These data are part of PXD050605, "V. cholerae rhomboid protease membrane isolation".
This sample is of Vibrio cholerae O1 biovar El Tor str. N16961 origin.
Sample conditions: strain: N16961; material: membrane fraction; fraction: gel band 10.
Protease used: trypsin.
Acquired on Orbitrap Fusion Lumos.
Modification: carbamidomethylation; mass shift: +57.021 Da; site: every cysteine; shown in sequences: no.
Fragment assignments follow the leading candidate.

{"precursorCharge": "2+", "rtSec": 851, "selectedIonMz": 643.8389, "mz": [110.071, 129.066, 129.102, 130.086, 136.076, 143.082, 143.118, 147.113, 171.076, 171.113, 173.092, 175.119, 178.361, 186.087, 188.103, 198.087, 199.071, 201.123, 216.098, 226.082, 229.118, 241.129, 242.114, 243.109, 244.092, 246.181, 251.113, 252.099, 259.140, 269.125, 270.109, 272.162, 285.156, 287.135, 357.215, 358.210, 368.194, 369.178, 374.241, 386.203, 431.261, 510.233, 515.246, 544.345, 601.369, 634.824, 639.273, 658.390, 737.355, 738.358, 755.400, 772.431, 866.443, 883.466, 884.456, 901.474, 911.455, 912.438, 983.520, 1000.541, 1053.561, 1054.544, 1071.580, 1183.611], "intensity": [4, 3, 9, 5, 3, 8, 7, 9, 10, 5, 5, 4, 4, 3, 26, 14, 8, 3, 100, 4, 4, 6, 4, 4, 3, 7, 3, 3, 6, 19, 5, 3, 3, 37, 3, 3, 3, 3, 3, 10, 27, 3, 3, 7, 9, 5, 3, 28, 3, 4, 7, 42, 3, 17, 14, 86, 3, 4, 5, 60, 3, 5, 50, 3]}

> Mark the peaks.
129.10,y1-H2O
130.09,y1-NH3
143.12,internal-AV-CO
147.11,y1
171.11,internal-AV
173.09,internal-TA
186.09,internal-GQ
188.10,a2
198.09,b2-H2O
199.07,b2-NH3
201.12,internal-VE-CO
216.10,b2
226.08,internal-EN-H2O
229.12,internal-VE
244.09,internal-EN
246.18,y2
259.14,a3
269.13,b3-H2O
270.11,b3-NH3
272.16,internal-TAV
285.16,internal-GQV
287.14,b3
357.22,y3-NH3
358.21,a4
368.19,b4-H2O
369.18,b4-NH3
374.24,y3
386.20,b4
431.26,y4
515.25,b5
544.35,y5
601.37,y6
658.39,y7
755.40,y8-NH3
772.43,y8
883.47,y9-H2O
901.47,y9
983.52,y10-NH3
1000.54,y10
1053.56,y11-H2O
1054.54,y11-NH3
1071.58,y11

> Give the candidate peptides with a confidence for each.
NTAVENGGIGQVK
Match probability: 99%

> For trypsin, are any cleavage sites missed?
No missed cleavages.

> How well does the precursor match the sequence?
Taking 643.8386 as the calculated m/z, the error equals +0.5 ppm.